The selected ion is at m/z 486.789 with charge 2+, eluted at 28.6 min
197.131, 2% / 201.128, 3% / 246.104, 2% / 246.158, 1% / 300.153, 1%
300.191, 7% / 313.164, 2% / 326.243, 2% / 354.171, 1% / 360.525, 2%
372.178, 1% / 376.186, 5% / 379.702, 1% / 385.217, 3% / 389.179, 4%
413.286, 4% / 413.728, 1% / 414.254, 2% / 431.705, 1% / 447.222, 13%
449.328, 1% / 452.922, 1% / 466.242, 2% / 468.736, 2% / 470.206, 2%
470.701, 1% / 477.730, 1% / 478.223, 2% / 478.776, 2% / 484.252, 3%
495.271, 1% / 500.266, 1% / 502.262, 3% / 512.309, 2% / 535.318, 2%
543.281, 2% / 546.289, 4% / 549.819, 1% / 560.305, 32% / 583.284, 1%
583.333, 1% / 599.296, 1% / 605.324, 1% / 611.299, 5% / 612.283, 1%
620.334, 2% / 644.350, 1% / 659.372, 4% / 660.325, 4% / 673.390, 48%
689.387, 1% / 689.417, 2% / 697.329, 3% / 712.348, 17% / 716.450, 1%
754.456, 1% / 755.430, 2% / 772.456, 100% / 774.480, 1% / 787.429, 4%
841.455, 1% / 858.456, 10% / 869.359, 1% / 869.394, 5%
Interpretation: TVVLLADNK
Confidence: 0.99
Molecular formula: C43H77N11O14; Theoretical neutral mass: 971.5651 Da; Share of listed intensity explained: 61%; Cleavages seen: 5 of 8; Order not shown by the fragments: T1-V2, D7-K9
Labelled peaks: b3 at 300.191; internal VLL at 326.243; y3 at 376.186; y4 at 447.222; y5-NH3 at 543.281; y5 at 560.305; y6 at 673.390; y7-H2O at 754.456; y7-NH3 at 755.430; y7 at 772.456

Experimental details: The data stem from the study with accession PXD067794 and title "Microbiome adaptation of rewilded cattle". Organism(s): Bos taurus. Protein digestion was performed with trypsin. The data come from timsTOF Pro.